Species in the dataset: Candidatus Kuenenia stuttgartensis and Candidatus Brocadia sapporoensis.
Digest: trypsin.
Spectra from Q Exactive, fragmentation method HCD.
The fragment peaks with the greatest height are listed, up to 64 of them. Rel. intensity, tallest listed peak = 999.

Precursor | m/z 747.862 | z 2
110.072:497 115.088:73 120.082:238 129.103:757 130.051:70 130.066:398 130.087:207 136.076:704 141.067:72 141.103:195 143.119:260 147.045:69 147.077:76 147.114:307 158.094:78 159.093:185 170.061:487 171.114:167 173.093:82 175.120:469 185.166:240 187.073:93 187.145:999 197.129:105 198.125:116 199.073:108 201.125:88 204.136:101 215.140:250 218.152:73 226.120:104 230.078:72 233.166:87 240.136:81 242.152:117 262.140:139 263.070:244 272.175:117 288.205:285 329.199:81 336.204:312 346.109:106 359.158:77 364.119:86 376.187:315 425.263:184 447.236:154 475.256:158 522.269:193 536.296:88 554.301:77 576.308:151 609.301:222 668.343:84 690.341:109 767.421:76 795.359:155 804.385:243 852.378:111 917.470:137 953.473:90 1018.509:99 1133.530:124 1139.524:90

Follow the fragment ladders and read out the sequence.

The 2+ precursor at m/z 747.862 corresponds to a neutral mass of 1493.709 Da.

Here is the y series, read from the C-terminus and starting from water plus a proton (19.018):
y1 147.114: +128.096 = K
y2 262.140: +115.026 = D
y3 376.187: +114.047 = N
y4 475.256: +99.069 = V
y5 576.308: +101.052 = T
y6 690.341: +114.033 = N
y7 804.385: +114.044 = N
y8 917.470: +113.085 = L/I
y9 1018.509: +101.039 = T
y10 1133.530: +115.021 = D
From: last y ion; to: whole peptide (MH+); difference: 361.19 = an unassigned stretch

Result: [gap 361.19]DTLNNTVNDK, incomplete where a mass is shown. L is written for L/I.

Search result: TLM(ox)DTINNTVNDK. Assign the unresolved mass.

361.19: TLM(ox), 361.167 by calculation
Calculated mass 1493.703 Da; observed 1493.709 Da.

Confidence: confident
Peaks accounted for: y1 at 147.114, y2 at 262.140, y3 at 376.187, y4 at 475.256, y5 at 576.308, y6 at 690.341, y7 at 804.385, y8 at 917.470, y9 at 1018.509, y10 at 1133.530, b2 at 215.140, y1-H2O at 129.103, y1-NH3 at 130.087, y3-NH3 at 359.158, b2-H2O at 197.129, a2 at 187.145, internal M(ox)DT-H2O at 346.109, internal M(ox)DT at 364.119